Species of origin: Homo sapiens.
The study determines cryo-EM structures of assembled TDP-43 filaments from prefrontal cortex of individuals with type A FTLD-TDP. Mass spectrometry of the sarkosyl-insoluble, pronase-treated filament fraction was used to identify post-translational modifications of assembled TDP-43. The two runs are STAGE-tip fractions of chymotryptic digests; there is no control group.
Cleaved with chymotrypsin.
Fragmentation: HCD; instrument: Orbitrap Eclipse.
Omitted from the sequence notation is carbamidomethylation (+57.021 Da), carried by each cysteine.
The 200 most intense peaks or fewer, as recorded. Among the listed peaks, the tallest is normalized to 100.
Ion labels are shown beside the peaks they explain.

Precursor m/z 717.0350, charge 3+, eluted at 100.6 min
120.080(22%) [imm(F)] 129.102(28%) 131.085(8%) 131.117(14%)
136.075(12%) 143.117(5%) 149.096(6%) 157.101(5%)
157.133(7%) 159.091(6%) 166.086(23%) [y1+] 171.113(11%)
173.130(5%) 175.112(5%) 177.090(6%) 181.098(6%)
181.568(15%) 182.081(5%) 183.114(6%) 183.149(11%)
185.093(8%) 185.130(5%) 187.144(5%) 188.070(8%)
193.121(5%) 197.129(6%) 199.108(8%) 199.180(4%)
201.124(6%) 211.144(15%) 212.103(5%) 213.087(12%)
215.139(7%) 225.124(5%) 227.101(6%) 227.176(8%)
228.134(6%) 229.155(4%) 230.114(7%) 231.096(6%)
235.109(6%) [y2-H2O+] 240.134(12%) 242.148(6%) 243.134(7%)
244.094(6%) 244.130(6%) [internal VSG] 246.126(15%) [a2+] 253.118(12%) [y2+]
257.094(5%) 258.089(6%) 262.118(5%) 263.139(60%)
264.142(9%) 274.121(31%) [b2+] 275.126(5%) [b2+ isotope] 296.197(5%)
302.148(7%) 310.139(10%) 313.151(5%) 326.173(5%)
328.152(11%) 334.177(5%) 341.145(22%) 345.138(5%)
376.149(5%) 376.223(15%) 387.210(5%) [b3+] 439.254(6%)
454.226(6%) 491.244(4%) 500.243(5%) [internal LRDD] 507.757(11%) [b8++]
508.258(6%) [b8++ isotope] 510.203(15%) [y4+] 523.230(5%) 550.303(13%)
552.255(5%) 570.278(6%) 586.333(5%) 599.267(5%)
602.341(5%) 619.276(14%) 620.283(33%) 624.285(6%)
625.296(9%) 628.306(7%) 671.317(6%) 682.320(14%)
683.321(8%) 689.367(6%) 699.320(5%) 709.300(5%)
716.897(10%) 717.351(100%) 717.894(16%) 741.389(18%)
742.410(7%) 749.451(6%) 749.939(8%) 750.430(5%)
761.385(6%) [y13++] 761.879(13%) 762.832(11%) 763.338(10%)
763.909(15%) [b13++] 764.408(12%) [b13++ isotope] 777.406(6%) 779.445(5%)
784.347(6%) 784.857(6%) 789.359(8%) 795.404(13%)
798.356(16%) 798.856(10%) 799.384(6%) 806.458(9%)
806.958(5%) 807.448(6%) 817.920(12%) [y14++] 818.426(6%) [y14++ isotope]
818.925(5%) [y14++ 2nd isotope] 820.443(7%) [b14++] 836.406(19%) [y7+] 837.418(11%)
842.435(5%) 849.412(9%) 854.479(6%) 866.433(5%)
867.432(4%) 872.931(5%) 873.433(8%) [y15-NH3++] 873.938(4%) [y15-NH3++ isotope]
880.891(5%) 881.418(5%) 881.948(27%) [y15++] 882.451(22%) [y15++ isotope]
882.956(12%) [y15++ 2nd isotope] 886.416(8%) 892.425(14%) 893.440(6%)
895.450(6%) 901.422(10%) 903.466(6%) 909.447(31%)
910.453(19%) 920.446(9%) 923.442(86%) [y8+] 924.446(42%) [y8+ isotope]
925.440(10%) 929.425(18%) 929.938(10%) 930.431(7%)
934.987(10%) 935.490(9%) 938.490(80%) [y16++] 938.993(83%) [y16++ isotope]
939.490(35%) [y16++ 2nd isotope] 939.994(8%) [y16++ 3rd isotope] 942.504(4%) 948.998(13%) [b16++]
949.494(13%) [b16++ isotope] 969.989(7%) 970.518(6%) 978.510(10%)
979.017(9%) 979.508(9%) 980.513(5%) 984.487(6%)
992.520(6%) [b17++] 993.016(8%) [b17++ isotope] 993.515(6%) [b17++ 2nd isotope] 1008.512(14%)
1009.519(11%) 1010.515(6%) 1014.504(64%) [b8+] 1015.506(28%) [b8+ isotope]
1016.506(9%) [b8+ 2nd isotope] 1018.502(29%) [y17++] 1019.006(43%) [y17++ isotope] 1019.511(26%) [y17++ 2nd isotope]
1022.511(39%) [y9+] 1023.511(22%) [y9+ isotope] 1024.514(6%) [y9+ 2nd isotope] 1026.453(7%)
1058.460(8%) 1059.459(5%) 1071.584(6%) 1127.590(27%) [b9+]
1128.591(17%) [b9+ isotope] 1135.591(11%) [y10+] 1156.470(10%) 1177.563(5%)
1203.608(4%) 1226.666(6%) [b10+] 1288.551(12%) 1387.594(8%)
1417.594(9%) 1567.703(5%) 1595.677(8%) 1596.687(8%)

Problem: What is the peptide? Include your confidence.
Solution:
#1 LCLQLRDDIVSGRLPCSF: 99%

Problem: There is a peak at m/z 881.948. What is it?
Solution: The peak at m/z 881.948 comes from y15++, that is, the last 15 residues (QLRDDIVSGRLPCSF), charge 2+.

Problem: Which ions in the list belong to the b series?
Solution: b2, b3, b8, b9, b10, b13, b14, b16 and b17.

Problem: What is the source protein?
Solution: Band 4.1-like protein 3 (EPB41L3, Q9Y2J2), residues 205 to 222.

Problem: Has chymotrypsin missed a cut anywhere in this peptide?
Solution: Missed after L1, L3 and L5; count 3.